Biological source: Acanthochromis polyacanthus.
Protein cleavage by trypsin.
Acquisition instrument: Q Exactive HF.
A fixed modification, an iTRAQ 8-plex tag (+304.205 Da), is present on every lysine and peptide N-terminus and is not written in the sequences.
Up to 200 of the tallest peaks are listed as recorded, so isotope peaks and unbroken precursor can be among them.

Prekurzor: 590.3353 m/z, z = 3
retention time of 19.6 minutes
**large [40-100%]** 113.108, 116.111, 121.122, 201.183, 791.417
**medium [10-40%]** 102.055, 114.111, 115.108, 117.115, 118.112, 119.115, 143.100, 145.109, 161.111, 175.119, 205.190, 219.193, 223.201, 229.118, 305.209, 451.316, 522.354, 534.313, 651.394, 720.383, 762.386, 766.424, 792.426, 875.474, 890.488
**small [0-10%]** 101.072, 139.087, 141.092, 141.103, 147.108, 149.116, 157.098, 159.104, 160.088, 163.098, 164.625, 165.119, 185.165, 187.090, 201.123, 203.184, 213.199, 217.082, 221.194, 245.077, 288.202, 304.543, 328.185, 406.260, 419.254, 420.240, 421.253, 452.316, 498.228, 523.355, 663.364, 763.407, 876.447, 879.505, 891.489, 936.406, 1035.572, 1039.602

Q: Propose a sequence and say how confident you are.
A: TGAEGAVLDEAK
Confidence: 99%

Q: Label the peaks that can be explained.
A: 102.055 (immonium E), 113.108 (reporter), 114.111 (reporter), 115.108 (reporter), 116.111 (reporter), 117.115 (reporter), 118.112 (reporter), 119.115 (reporter), 121.122 (reporter), 201.123 (internal LD-CO), 217.082 (internal DE-CO), 229.118 (internal LD), 245.077 (internal DE), 305.209 (tag ion), 328.185 (internal VLD), 406.260 (b1), 451.316 (y1), 452.316 (y1 isotope), 522.354 (y2), 523.355 (y2 isotope), 534.313 (b3), 651.394 (y3), 663.364 (b4), 720.383 (b5), 766.424 (y4), 791.417 (b6), 792.426 (b6 isotope), 879.505 (y5), 890.488 (b7), 891.489 (b7 isotope)

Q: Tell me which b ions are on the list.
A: b1, b3, b4, b5, b6 and b7.

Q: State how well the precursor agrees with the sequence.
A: Expected m/z 590.3349; deviation +0.7 ppm.